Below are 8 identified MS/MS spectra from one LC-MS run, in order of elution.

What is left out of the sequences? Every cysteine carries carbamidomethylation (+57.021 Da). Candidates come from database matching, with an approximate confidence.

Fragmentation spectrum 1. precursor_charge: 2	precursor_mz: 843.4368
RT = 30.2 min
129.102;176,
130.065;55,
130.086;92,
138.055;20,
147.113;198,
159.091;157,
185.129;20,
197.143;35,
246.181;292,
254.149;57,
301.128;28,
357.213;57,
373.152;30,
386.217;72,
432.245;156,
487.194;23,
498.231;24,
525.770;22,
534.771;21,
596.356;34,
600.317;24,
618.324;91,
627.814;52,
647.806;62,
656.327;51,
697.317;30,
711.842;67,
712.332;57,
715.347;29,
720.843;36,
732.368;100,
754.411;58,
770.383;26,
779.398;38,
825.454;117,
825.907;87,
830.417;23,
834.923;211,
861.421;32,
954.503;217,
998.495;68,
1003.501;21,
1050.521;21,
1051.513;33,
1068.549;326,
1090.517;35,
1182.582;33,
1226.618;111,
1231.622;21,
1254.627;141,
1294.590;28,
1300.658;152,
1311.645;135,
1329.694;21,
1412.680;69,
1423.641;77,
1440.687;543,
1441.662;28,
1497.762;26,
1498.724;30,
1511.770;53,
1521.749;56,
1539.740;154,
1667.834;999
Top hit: QTRPISAAENWGEVK (confidence 0.99)
PTMs: none; Cleavages seen: 12 of 14; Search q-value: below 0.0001; Species: Sordaria macrospora
Ion assignments:
ion	m/z
y1-H2O	129.102
y1-NH3	130.086
y1	147.113
imm W	159.091
y2	246.181
int NW	301.128
y3-H2O	357.213
int WGE	373.152
b3	386.217
y4	432.245
int ENWG	487.194
b10-H2O++	525.770
b10++	534.771
b5	596.356
y5-H2O	600.317
y5	618.324
b11++	627.814
b12-NH3++	647.806
b12++	656.327
b13-H2O++	711.842
b13-NH3++	712.332
y6-NH3	715.347
b13++	720.843
y6	732.368
b7	754.411
b14++	770.383
y14++	779.398
b8	825.454
precursor-NH3++	834.923
y7	861.421
b9	954.503
y9	1003.501
b10-H2O	1050.521
b10-NH3	1051.513
b10	1068.549
y10	1090.517
b11	1254.627
y12	1300.658
b12	1311.645
b13-NH3	1423.641
b13	1440.687
a14	1511.770
b14-H2O	1521.749
b14	1539.740

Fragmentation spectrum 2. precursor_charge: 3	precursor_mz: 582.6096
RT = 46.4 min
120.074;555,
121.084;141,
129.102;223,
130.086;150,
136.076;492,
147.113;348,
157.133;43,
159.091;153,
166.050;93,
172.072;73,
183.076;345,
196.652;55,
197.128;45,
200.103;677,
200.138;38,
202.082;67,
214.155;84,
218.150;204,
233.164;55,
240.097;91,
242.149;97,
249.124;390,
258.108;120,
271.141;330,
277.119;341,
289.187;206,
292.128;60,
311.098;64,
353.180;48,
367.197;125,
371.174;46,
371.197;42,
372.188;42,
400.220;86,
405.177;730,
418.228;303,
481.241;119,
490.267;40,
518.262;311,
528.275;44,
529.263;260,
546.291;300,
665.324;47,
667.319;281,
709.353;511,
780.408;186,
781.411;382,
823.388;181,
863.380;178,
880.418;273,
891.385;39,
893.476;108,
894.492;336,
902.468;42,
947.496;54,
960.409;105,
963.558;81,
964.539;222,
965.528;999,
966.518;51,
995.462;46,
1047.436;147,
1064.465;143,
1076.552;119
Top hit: FEQLFSNGNYQEAAK (confidence 0.99)
PTMs: none; Cleavages seen: 12 of 14; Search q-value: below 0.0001; Species: Sordaria macrospora
Ion assignments:
ion	m/z
y1-H2O	129.102
y1-NH3	130.086
imm Y	136.076
y1	147.113
int NG	172.072
y2-H2O	200.138
int SN	202.082
int QL-CO	214.155
y2	218.150
int EQ-H2O	240.097
int QL	242.149
a2	249.124
int EQ	258.108
b2	277.119
y3	289.187
int YQ	292.128
y4-H2O	400.220
b3	405.177
y4	418.228
a4	490.267
b4	518.262
y5-H2O	528.275
y5-NH3	529.263
y5	546.291
b5	665.324
y6	709.353
y7	823.388
y8-NH3	863.380
y8	880.418
y10-NH3	1064.465
Likely also present: AQALLWNGYK, 2+, precursor 582.32. Ions: b2 200.103, b3 271.141, y3 367.197, y4 481.241, y5 667.319, y6 780.408

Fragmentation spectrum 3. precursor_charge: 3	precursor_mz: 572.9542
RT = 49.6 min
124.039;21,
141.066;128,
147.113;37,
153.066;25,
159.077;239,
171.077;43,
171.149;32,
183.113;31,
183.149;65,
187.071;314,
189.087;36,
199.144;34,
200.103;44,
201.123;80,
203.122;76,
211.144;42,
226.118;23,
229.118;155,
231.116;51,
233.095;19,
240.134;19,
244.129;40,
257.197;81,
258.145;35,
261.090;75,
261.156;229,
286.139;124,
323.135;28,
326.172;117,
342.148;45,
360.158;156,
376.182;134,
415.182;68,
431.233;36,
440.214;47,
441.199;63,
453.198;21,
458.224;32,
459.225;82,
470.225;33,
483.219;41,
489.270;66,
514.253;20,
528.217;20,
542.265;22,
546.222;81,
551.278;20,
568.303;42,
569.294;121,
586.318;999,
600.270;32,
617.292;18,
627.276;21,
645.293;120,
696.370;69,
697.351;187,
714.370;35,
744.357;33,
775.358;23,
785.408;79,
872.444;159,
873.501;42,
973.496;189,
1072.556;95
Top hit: GEVEMVVTSAQPLDNK (confidence 0.99)
PTMs: none; Cleavages seen: 14 of 15; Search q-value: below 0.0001; Species: Sordaria macrospora
Ion assignments:
ion	m/z
y1	147.113
a2	159.077
int TS-H2O	171.077
int VV-CO	171.149
int VT-H2O	183.113
int PL-CO	183.149
b2	187.071
int TS	189.087
int VV	199.144
int AQ	200.103
int VT	201.123
int MV-CO	203.122
int PL	211.144
int QP	226.118
int EV	229.118
int MV	231.116
int EM-CO	233.095
y2-NH3	244.129
a3	258.145
int EM	261.090
y2	261.156
b3	286.139
int PLD	326.172
int VEM-H2O	342.148
int VEM	360.158
y3	376.182
b4	415.182
int MVVT	431.233
int PLDN	440.214
int VEMV	459.225
y4	489.270
b5-H2O	528.217
b5	546.222
y5-H2O	568.303
y5-NH3	569.294
y5	586.318
a6	617.292
b6-H2O	627.276
b6	645.293
y6-H2O	696.370
y6-NH3	697.351
y6	714.370
b7	744.357
y7	785.408
y8	872.444
y9	973.496
y10	1072.556

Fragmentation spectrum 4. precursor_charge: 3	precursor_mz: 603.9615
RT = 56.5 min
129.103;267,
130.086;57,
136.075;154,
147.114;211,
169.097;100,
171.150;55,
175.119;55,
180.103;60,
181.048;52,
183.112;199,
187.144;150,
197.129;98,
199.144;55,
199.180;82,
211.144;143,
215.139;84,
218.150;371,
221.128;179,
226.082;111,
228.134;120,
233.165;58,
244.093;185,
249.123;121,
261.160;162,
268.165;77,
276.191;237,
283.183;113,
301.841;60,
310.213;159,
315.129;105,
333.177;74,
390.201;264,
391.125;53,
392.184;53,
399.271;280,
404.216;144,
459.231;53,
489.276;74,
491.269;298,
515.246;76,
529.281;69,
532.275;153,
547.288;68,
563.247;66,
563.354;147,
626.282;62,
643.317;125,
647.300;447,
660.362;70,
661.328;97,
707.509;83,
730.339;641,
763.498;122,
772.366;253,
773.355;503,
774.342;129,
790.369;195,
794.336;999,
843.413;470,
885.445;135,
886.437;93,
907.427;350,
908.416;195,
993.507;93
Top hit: QVTFANELIM[Oxidation]DQADAK (confidence 0.99)
PTMs: oxidation on M10; Cleavages seen: 12 of 15; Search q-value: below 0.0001; Species: Sordaria macrospora
Ion assignments:
ion	m/z
y1-H2O	129.103
y1-NH3	130.086
y1	147.114
y2	218.150
int TF-CO	221.128
int NE-H2O	226.082
b2	228.134
int NE	244.093
int TF	249.123
int ANE	315.129
y3	333.177
int M[Oxidation]DQ	391.125
y4	404.216
b4-NH3	459.231
y5-NH3	515.246
b5-H2O	529.281
y5	532.275
b5	547.288
b6-H2O	643.317
y6	647.300
b6	661.328
y7-CH4SO	730.339
b7-H2O	772.366
b7-NH3	773.355
b7	790.369
y7	794.336
b8-H2O	885.445
b8-NH3	886.437
y8	907.427

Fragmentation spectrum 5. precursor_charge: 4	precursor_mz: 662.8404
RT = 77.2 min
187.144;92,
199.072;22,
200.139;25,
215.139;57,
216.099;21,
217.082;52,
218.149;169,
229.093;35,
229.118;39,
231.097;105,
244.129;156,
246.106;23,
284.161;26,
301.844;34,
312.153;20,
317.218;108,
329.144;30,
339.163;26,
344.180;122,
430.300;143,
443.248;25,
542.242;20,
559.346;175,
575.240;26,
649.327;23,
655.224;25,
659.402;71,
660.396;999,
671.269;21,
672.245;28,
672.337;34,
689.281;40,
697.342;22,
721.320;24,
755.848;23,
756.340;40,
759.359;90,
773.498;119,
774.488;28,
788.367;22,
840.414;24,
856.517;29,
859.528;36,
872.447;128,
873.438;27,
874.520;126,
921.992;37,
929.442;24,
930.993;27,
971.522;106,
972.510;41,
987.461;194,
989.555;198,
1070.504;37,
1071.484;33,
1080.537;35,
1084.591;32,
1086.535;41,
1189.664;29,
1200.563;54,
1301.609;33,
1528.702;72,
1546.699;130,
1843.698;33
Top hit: TGSTNNNVDTVRDTAIDTLTEIVAK (confidence 0.99)
PTMs: none; Cleavages seen: 12 of 24; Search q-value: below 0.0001; Species: Sordaria macrospora
Ion assignments:
ion	m/z
int TL-CO	187.144
int DT-H2O	199.072
y2-H2O	200.139
int TL	215.139
int TN	216.099
int DT	217.082
y2	218.149
int NN	229.093
int ID	229.118
int TE	231.097
b3	246.106
y3	317.218
b4-H2O	329.144
int LTE	344.180
y4	430.300
int IDTL	443.248
y5	559.346
b6	575.240
y6	660.396
b7-H2O	671.269
b7-NH3	672.245
b7	689.281
b8	788.367
y8-H2O	856.517
y8	874.520
y17-H2O++	921.992
b18-H2O++	929.442
y17++	930.993
y9-H2O	971.522
y9-NH3	972.510
y9	989.555
b15-H2O	1528.702
b15	1546.699

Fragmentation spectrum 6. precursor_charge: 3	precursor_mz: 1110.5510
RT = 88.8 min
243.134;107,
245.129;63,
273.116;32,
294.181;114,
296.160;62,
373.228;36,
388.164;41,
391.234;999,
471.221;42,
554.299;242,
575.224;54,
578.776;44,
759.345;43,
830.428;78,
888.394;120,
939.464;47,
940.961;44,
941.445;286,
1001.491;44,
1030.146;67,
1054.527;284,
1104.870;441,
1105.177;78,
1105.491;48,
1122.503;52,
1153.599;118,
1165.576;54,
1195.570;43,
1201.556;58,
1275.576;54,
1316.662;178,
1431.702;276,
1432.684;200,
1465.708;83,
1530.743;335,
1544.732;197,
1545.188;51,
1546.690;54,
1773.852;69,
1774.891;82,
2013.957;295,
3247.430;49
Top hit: ELASDEKDLAEQNIDKVDYVICNLYPFK (confidence 0.90)
PTMs: only the fixed ones; Cleavages seen: 13 of 27; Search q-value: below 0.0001; Species: Sordaria macrospora
Ion assignments:
ion	m/z
b2	243.134
int PF	245.129
y2	294.181
b3-H2O	296.160
int ICN	388.164
y3	391.234
int QNID	471.221
y4	554.299
b8	888.394
b17-H2O++	940.961
y7	941.445
b9	1001.491
y8	1054.527
precursor-NH3+++	1104.870
y9	1153.599
b11	1201.556
y10	1316.662
y11	1431.702
y12	1530.743
b18	2013.957

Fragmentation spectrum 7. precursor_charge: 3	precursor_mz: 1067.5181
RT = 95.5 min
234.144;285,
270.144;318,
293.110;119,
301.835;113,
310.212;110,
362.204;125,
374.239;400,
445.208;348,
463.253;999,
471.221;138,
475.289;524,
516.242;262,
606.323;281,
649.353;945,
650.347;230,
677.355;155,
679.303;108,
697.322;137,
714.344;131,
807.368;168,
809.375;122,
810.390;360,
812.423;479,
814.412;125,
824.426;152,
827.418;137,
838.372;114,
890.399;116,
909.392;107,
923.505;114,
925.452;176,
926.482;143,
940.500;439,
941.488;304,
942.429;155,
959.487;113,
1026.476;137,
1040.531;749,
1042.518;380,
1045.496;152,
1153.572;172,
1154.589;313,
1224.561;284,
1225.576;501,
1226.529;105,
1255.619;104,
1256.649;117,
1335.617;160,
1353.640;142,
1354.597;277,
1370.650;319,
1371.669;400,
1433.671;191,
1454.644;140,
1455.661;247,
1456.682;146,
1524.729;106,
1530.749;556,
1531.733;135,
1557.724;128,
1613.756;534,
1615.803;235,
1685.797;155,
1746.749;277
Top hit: QENVSGVLLPAFEAYQTEGNNDFAMTGLGK (confidence 0.90)
PTMs: none; Cleavages seen: 11 of 29; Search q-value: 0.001; Species: Sordaria macrospora
Ion assignments:
ion	m/z
y4	374.239
int PAFE	445.208
b4	471.221
y5	475.289
int PAFEA	516.242
y6	606.323
y7	677.355
int PAFEAY	679.303
b7-NH3	697.322
b7	714.344
b8-NH3	810.390
y8	824.426
b8	827.418
b9	940.500
y12	1224.561
y13-H2O	1335.617
y14	1454.644

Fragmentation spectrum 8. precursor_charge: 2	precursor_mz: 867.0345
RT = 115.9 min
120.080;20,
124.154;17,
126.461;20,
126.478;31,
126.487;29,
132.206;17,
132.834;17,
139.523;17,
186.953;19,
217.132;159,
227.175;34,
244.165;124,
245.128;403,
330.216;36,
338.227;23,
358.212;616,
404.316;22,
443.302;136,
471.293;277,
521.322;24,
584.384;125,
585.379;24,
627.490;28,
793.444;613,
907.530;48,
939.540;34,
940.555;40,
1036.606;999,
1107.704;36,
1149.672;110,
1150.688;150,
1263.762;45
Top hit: LLPFILPPSLGLLDPK (confidence 0.90)
PTMs: none; Cleavages seen: 6 of 15; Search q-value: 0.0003; Species: Sordaria macrospora
Ion assignments:
ion	m/z
imm F	120.080
int PF-CO	217.132
b2	227.175
y2	244.165
int PF	245.128
int LPF	358.212
a4	443.302
b4	471.293
b5	584.384
y9	939.540
y10	1036.606
y11	1149.672

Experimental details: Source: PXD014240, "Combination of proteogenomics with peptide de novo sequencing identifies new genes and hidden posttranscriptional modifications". The material is from Sordaria macrospora. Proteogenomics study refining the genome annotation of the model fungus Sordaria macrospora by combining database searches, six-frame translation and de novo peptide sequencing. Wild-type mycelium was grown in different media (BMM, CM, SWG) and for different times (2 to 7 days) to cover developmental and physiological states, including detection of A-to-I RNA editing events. Conditions of this sample: strain: R19027 (wild type); genotype: wild type; genome: PRJNA391581; material: mycelium; time: 7 days; medium: BMM liquid medium; method: trypsin digestion, pH 8. The digest was prepared with trypsin.